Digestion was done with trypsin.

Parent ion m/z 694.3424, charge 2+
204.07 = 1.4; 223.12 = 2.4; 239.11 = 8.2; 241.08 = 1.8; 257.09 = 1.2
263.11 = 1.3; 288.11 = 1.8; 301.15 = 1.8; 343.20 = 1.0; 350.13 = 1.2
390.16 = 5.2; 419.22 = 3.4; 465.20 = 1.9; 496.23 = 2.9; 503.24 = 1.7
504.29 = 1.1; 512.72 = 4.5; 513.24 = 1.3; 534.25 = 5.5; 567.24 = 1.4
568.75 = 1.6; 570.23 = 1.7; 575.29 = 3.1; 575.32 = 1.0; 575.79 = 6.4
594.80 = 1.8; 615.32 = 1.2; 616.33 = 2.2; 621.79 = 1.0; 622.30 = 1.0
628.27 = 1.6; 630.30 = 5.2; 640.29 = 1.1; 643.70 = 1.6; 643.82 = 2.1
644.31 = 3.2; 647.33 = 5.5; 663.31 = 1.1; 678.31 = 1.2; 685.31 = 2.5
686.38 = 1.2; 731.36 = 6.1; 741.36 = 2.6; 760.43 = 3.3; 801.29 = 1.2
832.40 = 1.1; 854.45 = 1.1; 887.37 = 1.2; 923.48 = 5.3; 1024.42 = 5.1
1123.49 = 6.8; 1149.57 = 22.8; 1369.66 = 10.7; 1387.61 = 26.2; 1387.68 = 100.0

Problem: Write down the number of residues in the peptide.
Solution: It contains 12 residues.

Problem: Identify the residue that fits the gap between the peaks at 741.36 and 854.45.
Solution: A gap of 113.09 fits leucine or isoleucine (L/I), residue mass 113.08.

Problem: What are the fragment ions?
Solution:
* 1387.68 = prec
* 1149.57 = y10
* 731.36 = internal PEYLLD
* 534.25 = y5
* 647.33 = y6
* 923.48 = y8
* 630.30 = y6-NH3
* 419.22 = y4
* 760.43 = y7
* 575.29 = y10 2+
* 741.36 = b6
* 616.33 = internal PEYLL
* 643.82 = y11 2+
* 465.20 = b4
* 301.15 = y3-NH3
* 628.27 = b5
* 854.45 = b7

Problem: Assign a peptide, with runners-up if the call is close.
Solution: {"THPEYLLDTNGK": "high"}

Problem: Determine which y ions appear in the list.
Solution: y4, y5, y6, y7, y8, y10 and y11.